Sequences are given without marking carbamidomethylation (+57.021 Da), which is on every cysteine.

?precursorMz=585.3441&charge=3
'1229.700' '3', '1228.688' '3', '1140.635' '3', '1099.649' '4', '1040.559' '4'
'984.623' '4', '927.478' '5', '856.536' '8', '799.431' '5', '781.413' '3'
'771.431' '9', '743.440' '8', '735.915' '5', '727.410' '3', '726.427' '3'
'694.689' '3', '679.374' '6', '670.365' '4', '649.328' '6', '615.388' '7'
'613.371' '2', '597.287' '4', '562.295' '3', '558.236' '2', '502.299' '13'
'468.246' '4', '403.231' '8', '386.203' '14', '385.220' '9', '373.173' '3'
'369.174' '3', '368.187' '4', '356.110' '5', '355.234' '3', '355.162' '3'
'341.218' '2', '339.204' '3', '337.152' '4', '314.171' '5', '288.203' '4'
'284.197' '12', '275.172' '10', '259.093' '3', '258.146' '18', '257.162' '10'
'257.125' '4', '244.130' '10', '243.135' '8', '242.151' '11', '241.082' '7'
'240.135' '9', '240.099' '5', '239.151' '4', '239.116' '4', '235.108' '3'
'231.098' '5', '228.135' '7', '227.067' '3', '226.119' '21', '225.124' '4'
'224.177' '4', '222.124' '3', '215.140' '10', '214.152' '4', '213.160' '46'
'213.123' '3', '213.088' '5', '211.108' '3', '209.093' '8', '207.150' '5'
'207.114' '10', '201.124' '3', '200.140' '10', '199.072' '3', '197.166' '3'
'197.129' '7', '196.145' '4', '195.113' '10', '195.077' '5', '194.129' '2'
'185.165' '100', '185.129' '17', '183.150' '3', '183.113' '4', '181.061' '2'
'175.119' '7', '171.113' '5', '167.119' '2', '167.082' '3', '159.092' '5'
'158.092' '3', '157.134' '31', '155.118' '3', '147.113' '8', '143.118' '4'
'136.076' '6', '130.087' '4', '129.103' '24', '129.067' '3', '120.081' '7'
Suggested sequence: LVALEEDKLQIVQQK (very high)
Modified residues: none; Chemical formula: C78H136N20O25; Calculated monoisotopic mass: 1752.9985 Da; Precursor mass error: +6.8 ppm; Intensity explained: 65%
Assigned peaks: 129.103: y1-H2O, 130.087: y1-NH3, 143.118: int VA-CO, 147.113: y1, 157.134: int AL-CO, 171.113: int VA, 185.129: int AL, 185.165: a2, 200.140: int VQ-CO, 213.160: b2, 215.140: int LE-CO, 225.124: int LE-H2O, 228.135: int VQ, 231.098: int EE-CO, 241.082: int EE-H2O, 242.151: int LQ, 243.135: int LE, 244.130: int DK, 257.125: int QQ, 257.162: y2-H2O, 258.146: y2-NH3, 259.093: int EE, 275.172: y2, 284.197: b3, 314.171: int ALE, 341.218: int QIV, 355.162: int EDK-H2O, 355.234: int LQI, 373.173: int EDK, 385.220: y3-H2O, 386.203: y3-NH3, 403.231: y3, 502.299: y4, 615.388: y5, 670.365: y11-H2O++, 679.374: y11++, 735.915: y12++, 743.440: y6, 771.431: y13++, 984.623: y8, 1099.649: y9, 1228.688: y10, 1229.700: y10 isotope

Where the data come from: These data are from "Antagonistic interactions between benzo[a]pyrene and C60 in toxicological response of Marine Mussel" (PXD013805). The sample is from Mytilus galloprovincialis. Digestive gland homogenised in RIPA buffer; 100 µg protein digested by FASP with trypsin, STAGE-tip cleanup; nano RSLC separation, positive ESI on Orbitrap Velos Pro, data-dependent top-10 CID, label-free. The sample: material: digestive gland. For digestion, trypsin was used. Acquisition instrument: LTQ Orbitrap Velos.